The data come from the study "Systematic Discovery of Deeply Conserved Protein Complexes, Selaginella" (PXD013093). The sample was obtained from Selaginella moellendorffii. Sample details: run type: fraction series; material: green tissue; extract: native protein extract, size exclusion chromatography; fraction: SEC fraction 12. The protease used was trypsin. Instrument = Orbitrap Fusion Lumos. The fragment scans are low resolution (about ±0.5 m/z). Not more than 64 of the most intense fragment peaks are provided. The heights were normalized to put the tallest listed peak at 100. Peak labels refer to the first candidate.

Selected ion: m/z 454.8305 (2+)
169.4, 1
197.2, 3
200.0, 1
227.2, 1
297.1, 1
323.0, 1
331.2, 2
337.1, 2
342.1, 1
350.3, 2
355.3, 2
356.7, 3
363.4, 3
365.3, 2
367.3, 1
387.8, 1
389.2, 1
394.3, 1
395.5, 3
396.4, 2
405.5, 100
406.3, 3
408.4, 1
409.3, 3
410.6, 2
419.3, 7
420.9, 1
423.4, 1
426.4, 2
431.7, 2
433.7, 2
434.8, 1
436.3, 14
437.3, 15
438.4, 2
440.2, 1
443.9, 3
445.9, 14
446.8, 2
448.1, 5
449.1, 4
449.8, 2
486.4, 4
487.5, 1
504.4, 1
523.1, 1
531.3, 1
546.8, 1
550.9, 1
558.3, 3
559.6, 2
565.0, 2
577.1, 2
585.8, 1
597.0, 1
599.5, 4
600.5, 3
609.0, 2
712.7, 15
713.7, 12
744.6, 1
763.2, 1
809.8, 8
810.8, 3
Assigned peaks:
| m/z | ion |
|---|---|
| 486.4 | y4 |
| 599.5 | y5 +I |
| 712.7 | y6 +L |
| 809.8 | y7 +P |
| 405.5 | y7^2+ |
| 197.2 | b2 +VP |
| 445.9 | prec-H2O^2+ |
| 487.5 | y4 M+1 |
| 810.8 | y7 M+1 |
Proposed peptide: VPLILLIK
Match confidence: 0.90
Modified residues: none
Calculated mass: 907.6470 Da
Error: -0.6 ppm
Explained intensity: 52%
Bonds covered: 4 of 7
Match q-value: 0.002